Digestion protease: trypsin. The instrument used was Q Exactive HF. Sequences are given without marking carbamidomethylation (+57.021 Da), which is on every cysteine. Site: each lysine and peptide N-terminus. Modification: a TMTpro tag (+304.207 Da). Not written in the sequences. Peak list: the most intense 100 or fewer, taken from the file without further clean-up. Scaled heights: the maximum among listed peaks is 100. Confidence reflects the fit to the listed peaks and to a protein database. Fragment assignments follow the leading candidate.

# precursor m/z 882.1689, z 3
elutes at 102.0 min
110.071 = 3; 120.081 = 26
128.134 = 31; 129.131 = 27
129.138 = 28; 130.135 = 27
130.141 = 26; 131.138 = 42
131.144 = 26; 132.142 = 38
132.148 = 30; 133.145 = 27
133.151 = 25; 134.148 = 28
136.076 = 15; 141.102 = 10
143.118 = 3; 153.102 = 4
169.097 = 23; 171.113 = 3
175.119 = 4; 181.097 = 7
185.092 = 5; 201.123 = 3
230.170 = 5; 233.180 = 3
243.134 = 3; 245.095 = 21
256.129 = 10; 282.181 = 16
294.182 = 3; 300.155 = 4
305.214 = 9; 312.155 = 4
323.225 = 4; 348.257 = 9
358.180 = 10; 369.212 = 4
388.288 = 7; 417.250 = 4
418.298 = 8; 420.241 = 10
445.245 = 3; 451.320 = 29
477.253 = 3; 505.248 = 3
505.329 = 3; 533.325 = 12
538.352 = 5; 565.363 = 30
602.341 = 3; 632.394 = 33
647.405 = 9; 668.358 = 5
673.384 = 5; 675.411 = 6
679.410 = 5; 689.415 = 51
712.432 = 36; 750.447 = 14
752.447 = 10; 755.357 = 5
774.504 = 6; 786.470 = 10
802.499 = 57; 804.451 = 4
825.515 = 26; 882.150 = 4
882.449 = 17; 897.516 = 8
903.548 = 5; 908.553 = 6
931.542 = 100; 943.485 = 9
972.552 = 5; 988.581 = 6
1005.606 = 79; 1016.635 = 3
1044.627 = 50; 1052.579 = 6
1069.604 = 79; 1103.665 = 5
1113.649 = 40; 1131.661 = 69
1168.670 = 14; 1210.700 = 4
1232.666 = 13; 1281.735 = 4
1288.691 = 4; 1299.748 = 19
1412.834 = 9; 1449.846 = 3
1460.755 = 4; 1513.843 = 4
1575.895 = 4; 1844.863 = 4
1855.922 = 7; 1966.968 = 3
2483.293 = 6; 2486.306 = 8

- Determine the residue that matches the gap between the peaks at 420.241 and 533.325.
  The gap comes to 113.084. The residue that fits is leucine or isoleucine (L/I), residue mass 113.084.

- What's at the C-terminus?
  Lysine [K].

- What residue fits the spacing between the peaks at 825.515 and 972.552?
  The gap is 147.037, which matches methionine (M) with oxidation, residue mass 147.035.

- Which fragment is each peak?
  120.081	F immonium
128.134	reporter
129.131	reporter
129.138	reporter
130.135	reporter
130.141	reporter
131.138	reporter
131.144	reporter
132.142	reporter
132.148	reporter
133.145	reporter
133.151	reporter
134.148	reporter
136.076	Y immonium
141.102	int. PA-CO
143.118	int. GL-CO
169.097	int. PA
171.113	int. GL
185.092	int. SP
201.123	int. LS
243.134	int. LE
245.095	int. PM[Oxidation]
256.129	int. SPA
282.181	int. PAL
300.155	int. GLE
305.214	whole tag
358.180	int. PM[Oxidation]L
369.212	int. LSPA
420.241	b1
445.245	int. PALY
451.320	y1
505.248	int. PM[Oxidation]LF
505.329	a2
533.325	b2
565.363	y2
632.394	b3
673.384	y8(2+)
689.415	b4
712.432	y3
774.504	a5
802.499	b5
825.515	y4
903.548	a6
908.553	y5-CH4SO
931.542	b6
972.552	y5
1005.606	y6-CH4SO
1016.635	a7
1044.627	b7
1052.579	y6-NH3
1069.604	y6
1103.665	a8
1113.649	b8-H2O
1131.661	b8
1168.670	y7-CH4SO
1210.700	b9-H2O
1232.666	y7
1281.735	b10-H2O
1299.748	b10
1412.834	b11
1449.846	y10-CH4SO
1513.843	y10
1575.895	b12

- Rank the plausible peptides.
  DLVGLELSPALYPM[Oxidation]LFNK [confident]